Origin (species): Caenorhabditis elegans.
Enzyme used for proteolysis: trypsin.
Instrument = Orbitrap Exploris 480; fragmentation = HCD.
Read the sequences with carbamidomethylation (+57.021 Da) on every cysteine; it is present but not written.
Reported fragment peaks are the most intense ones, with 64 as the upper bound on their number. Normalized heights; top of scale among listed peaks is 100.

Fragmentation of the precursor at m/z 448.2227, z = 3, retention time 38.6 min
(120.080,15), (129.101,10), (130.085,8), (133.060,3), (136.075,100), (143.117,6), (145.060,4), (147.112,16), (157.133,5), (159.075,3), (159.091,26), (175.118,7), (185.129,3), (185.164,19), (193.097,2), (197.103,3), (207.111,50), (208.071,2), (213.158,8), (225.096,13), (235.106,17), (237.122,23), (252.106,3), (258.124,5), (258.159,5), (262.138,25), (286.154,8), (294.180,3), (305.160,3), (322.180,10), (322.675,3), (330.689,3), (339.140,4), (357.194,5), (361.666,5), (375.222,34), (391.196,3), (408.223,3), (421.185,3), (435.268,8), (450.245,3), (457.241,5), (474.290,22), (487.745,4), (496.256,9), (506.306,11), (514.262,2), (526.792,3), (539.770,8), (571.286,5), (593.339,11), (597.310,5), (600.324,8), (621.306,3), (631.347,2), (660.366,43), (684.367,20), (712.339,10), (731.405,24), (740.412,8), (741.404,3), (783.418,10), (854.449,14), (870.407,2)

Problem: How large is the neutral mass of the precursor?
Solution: The calculation (m/z − 1.00728) × 3 returns 1341.646 Da.

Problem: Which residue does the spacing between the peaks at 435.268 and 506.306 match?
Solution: The gap is 71.038, which matches alanine (A), residue mass 71.037.

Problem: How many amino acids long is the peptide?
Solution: The peptide is 11 residues long.

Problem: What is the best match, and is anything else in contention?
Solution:
* TYSHNFSALFR (0.99)

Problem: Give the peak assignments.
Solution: imm F at 120.08, imm Y at 136.08, y1 at 175.12, a2 at 237.12, y2-NH3 at 305.16, int. SHN at 339.14, y3 at 435.27, y8-NH3^2 at 487.75, y8^2 at 496.26, y4 at 506.31, y9^2 at 539.77, y5 at 593.34, y10^2 at 621.31, y6 at 740.41, y7 at 854.45

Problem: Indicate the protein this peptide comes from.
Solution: Nuclear cap-binding protein subunit 1 (ncbp-1, O01763), residues 552 to 562.

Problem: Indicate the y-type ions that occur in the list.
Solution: y1, y3, y4, y5, y6, y7, y8, y9 and y10.